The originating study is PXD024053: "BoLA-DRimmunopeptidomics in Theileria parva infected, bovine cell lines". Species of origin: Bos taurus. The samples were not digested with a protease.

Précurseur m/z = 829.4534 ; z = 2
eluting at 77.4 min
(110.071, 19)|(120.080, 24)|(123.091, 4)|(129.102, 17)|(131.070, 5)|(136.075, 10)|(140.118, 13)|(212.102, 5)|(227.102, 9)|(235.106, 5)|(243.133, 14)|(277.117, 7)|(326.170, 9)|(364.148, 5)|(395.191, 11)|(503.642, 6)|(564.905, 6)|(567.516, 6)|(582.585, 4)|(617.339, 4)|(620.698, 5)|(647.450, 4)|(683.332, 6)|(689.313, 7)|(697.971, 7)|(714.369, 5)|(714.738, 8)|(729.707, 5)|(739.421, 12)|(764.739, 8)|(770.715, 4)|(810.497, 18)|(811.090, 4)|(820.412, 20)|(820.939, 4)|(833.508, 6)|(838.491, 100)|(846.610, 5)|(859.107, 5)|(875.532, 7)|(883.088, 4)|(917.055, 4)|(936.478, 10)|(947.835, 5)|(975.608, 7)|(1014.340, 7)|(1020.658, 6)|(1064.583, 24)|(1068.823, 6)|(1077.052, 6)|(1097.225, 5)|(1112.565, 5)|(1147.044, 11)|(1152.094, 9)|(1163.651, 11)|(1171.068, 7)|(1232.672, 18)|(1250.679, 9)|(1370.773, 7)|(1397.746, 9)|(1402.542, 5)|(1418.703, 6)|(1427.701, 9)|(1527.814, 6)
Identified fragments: b(8) at 838.491 | imm(F) at 120.080 | b(10) at 1064.583 | y(7) at 820.412 | b(12)-18 at 1232.672 | a(8) at 810.497 | y(2)-18 at 243.133 | b(7) at 739.421 | b(11) at 1163.651 | internal-PE at 227.102 | b(12) at 1250.679 | b(13) at 1397.746 | internal-VPE at 326.170 | internal-PEVSFE at 689.313 | internal-FE at 277.117 | internal-SF at 235.106 | internal-SFE at 364.148 | prec-17^2 at 820.939 | b(12)-17^2 at 617.339
Suggested sequence: GPRPALFVPEVSFEL 90%
Monoisotopic mass: 1656.8875 Da; Intensity explained: 50%; Backbone bonds with an ion: 6 of 14; Source protein: Dynamin-1-like protein (DNM1L, Q2KIA5); Protein positions: 414-428; Stretches of unproven order: G1-F7, P9-E10, E14-L15